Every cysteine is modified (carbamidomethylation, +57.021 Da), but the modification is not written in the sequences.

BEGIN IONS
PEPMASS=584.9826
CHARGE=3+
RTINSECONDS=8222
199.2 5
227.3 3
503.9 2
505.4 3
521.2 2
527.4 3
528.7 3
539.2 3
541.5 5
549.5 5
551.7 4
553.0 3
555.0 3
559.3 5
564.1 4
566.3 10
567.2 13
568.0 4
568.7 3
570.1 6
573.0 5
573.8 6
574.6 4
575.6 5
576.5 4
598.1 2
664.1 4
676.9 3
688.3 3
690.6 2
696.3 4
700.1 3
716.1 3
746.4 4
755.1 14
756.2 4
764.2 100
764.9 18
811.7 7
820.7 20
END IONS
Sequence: unassigned
Measured neutral mass: 1751.926 Da

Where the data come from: Taxon: Rattus norvegicus. Sample details: strain: A10 (ATCC CRL-1476); material: aortic vascular smooth muscle cells; medium: high glucose DMEM with 10% fetal bovine serum; treatment: rabbit serum control pull-down; extract: immunoprecipitate eluate. Enzymatic digestion was performed using trypsin. Run on LTQ Orbitrap Elite, fragmented with CID. The fragment scans are low resolution (about ±0.5 m/z).